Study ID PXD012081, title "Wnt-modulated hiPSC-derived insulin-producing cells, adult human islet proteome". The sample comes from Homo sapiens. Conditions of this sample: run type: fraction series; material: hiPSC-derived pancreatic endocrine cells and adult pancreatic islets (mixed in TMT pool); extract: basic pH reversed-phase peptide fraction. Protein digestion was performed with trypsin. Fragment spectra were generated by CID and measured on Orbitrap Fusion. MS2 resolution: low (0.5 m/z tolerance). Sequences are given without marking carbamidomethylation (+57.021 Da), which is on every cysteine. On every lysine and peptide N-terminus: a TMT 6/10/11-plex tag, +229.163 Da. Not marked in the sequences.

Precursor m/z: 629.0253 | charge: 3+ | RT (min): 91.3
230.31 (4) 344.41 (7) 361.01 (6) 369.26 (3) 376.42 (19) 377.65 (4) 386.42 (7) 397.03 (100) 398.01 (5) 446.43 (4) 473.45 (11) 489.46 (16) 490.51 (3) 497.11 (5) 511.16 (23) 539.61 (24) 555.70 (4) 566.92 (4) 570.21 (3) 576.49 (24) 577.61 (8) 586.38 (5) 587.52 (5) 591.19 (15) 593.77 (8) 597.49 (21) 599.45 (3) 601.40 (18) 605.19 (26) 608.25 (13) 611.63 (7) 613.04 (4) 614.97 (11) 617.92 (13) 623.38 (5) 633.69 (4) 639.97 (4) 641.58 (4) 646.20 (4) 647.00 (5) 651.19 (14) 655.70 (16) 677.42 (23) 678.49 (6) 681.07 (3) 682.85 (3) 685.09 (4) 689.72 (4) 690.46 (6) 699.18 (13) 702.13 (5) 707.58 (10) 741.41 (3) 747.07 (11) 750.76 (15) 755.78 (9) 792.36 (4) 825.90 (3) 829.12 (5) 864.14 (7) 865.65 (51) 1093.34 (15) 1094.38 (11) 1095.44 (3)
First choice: RPPPDVEGMTSLK
Reliability: 0.99
Mods: only the fixed ones; Theoretical neutral mass: 1884.0545 Da; Share of listed intensity explained: 55%; Observed mass: 1884.054 Da; Peptide ends: one end was not made by the enzyme; Order not fixed by the main ion series: P3-D5, M9-T10
Explained peaks:
376.42,y1
386.42,b1
397.03,b5^2
446.43,b6^2
489.46,y2
490.51,y2 M+1
511.16,b7^2
539.61,b8^2
576.49,y3
577.61,y3 M+1
605.19,y9^2 or b9^2
655.70,b10^2
677.42,b4 or y4
699.18,b11^2
702.13,y11^2
750.76,y12^2
755.78,b12^2
865.65,y6